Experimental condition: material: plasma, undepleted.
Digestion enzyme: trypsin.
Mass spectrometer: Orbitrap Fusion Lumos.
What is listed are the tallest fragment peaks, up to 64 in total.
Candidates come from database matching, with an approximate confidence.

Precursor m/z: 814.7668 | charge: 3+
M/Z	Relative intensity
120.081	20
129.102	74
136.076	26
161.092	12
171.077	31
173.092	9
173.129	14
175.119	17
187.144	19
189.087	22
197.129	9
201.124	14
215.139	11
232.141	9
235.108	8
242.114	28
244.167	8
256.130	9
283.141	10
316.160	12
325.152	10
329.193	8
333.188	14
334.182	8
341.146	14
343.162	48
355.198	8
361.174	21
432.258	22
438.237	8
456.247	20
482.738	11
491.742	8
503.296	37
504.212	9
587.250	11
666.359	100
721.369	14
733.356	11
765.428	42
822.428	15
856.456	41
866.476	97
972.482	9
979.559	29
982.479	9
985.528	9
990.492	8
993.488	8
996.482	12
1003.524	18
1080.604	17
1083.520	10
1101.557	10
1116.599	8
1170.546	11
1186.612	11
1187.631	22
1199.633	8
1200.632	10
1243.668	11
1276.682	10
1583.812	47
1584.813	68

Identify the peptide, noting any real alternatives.
STATISGLKPGADYTITVYAVTGR
ID confidence: confident

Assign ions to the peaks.
y6+ (666.36), y8+ (866.48), y15+ isotope (1584.81), b4-H2O+ (343.16), y15+ (1583.81), y7+ (765.43), y16++ (856.46), y5+ (503.30), b2-H2O+ (171.08), y9+ (979.56), b3-H2O+ (242.11), imm Y (136.08), b2+ (189.09), y4+ (432.26), b4+ (361.17), b5-H2O+ (456.25), TI-CO internal (187.14), y10+ (1080.60), y1+ (175.12), PGAD internal (341.15), IS internal (201.12), y3+ (333.19), IS-CO internal (173.13), a2+ (161.09), y3-NH3+ (316.16), y11+ (1243.67), TI internal (215.14), b13+ isotope (1200.63), TA internal (173.09), PGADY internal (504.21), y2+ (232.14), TI-H2O internal (197.13), b13+ (1199.63), YA internal (235.11)

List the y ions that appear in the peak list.
y1, y2, y3, y4, y5, y6, y7, y8, y9, y10, y11, y15 and y16.